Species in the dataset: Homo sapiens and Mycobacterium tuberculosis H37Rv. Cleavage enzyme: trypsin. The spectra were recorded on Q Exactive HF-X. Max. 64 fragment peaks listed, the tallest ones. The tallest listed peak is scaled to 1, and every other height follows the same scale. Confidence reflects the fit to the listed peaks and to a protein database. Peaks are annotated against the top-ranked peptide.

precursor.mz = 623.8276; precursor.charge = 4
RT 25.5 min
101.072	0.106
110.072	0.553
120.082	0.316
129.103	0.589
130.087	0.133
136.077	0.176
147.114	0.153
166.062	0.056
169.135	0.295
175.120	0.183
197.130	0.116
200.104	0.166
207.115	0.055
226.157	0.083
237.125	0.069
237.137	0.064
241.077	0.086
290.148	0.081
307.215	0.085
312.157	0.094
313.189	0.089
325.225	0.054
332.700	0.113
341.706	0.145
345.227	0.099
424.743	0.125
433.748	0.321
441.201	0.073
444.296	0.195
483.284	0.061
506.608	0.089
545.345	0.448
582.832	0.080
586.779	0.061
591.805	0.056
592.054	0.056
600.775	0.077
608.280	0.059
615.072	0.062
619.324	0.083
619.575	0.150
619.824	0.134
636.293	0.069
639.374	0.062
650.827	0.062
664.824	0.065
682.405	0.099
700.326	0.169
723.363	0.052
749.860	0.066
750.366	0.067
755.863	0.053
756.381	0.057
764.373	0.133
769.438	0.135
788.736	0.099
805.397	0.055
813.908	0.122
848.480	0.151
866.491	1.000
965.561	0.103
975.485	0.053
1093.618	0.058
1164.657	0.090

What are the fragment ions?
175.120,y1 +R
345.227,y3 +VA
444.296,y4 +V
545.345,y5 +T
682.405,y6 +H
341.706,y6++
769.438,y7 +S
866.491,y8 +P
433.748,y8++
965.561,y9 +V
483.284,y9++
1093.618,y10 +Q
1164.657,y11 +A
582.832,y11++
639.374,y12++ +L
506.608,y14+++ +CH
723.363,y19+++
756.381,y20+++ +V
788.736,y21+++ +P
591.805,y21++++
226.157,b2 +KP
325.225,b3 +V
975.485,b8
608.280,b10++ +CH
664.824,b11++ +L
764.373,b13++ +AQ
813.908,b14++ +V
332.700,y6-H2O++
848.480,y8-H2O
424.743,y8-H2O++
307.215,b3-H2O
755.863,b13-NH3++
805.397,b14-NH3++
619.324,parent-H2O++++
619.575,parent-NH3++++
169.135,int. PV-CO
197.130,int. PV
200.104,int. AQ
241.077,int. CH
312.157,int. PVD
313.189,int. LAQ
441.201,int. PVDE
101.072,Imm-Q
110.072,Imm-H
136.077,Imm-Y
592.054,y21++++ M+1
619.824,parent-NH3++++ M+1

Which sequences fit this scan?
{"KPVDEYKDCHLAQVPSHTVVAR": "99%"}